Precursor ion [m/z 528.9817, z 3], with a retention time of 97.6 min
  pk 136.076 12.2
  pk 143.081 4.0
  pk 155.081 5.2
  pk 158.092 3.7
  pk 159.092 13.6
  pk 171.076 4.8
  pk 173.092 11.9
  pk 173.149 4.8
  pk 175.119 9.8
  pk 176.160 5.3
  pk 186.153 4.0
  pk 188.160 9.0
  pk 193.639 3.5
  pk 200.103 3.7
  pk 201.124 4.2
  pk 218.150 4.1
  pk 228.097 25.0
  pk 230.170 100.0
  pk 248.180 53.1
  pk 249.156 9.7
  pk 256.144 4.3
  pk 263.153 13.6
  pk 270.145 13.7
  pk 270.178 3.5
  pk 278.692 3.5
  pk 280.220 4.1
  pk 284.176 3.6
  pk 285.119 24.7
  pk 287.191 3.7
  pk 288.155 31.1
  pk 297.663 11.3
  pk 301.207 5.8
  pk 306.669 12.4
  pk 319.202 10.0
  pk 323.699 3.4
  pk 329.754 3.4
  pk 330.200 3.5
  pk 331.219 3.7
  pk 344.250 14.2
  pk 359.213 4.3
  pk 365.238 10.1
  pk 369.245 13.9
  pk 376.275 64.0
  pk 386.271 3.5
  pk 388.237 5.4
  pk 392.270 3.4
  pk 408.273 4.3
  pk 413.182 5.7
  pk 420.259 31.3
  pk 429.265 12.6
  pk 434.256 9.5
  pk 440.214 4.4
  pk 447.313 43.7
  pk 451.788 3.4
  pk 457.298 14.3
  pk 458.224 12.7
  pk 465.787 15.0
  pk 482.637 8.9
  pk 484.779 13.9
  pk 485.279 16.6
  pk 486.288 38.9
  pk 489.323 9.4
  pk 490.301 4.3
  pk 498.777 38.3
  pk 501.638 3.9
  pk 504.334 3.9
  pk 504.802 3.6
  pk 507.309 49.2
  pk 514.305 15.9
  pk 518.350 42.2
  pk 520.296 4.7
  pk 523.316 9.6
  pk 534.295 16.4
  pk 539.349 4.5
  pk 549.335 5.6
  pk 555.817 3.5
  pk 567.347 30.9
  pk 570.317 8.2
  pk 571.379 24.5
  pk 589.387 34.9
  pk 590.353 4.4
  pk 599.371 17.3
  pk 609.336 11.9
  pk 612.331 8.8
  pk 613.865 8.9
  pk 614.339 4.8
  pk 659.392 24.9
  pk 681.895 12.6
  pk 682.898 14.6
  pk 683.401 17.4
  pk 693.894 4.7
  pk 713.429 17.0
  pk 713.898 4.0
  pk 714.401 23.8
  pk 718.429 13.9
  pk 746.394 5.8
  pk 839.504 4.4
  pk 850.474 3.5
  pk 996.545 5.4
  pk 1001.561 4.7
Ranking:
- (+229.16)-RPTPWEAAAK(+229.16)	confident, 99%
Formula: C67[13C]8H119N17[15N]2O18
Share of listed intensity explained: 35%
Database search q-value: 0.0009
Protein match: Isoform 2 of Synaptopodin-2 (SYNPO2, Q9UMS6-2)
Protein positions: 1128-1137
Protein's organism: Homo sapiens
Ions assigned:
y1 +K(+229.16) 376.275
y2 +A 447.313
y3 +A 518.350
y4 +A 589.387
y5 +E 718.429
y7 +PW 1001.561
b1 +(+229.16)-R 386.271
b1++ 193.639
b5++ 434.256
b6 +E 996.545
b6++ 498.777
b7++ +A 534.295
y4-H2O 571.379
b3-NH3 567.347
b3-NH3++ 284.176
b5-NH3 850.474
internal PWE 413.182
W immonium 159.092
cleaved tag 230.170

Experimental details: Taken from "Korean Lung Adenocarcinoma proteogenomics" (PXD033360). Sample origin: Homo sapiens. Recorded for this sample: material: lung tissue; clinical group: never-smoker lung adenocarcinoma without EGFR or ALK alteration; extract: tryptic peptides, high-pH reversed-phase fraction, global proteome; fraction: 6. Cleavage enzyme: trypsin. Fragmentation was carried out by HCD, with Q Exactive as the instrument.